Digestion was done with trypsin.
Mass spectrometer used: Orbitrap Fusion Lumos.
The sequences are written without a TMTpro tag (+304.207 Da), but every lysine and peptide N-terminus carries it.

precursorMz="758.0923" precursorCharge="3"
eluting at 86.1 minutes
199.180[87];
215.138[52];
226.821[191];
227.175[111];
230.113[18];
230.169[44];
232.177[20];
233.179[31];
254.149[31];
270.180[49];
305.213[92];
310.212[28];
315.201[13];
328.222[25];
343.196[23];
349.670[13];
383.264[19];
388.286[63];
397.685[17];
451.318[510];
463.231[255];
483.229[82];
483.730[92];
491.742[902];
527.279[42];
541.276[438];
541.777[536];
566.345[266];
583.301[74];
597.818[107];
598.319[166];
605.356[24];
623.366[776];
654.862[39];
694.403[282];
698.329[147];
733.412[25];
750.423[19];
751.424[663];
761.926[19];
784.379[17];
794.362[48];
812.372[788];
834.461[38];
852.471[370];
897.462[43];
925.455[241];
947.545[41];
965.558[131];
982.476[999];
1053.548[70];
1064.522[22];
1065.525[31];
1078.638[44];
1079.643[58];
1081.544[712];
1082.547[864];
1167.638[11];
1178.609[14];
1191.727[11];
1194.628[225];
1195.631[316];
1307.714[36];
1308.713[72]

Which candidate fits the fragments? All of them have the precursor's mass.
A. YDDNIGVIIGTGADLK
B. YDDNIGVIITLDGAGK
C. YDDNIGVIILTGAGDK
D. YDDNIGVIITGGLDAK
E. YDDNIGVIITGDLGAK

Pick C, YDDNIGVIILTGAGDK. b and y ions matched: 12 for A, 13 for B, 17 for C, 12 for D and 12 for E.

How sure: 99%
Peak identities: 982.476 is b6 | 1082.547 is b7 iso1 | 812.372 is b4 | 623.366 is y3 | 1081.544 is b7 | 751.424 is y5 | 451.318 is y1 | 852.471 is y6 | 1195.631 is b8 iso1 | 694.403 is y4 | 566.345 is y2 | 925.455 is b5 | 1194.628 is b8 | 698.329 is b3 | 965.558 is y7 | 227.175 is internal-II | 305.213 is whole tag | 199.180 is internal-II-CO | 583.301 is b2 | 1053.548 is a7 | 1079.643 is y8 iso1 | 215.138 is internal-LT | 270.180 is internal-IGV | 794.362 is b4-H2O | 1078.638 is y8 | 897.462 is a5 | 947.545 is y7-H2O | 834.461 is y6-H2O | 1307.714 is b9 | 310.212 is internal-ILT-H2O | 328.222 is internal-ILT | 733.412 is y5-H2O | 605.356 is y3-H2O | 343.196 is internal-LTGA | 1064.522 is b7-NH3 | 383.264 is internal-IGVI | 230.113 is internal-TGA | 784.379 is a4 | 1191.727 is y9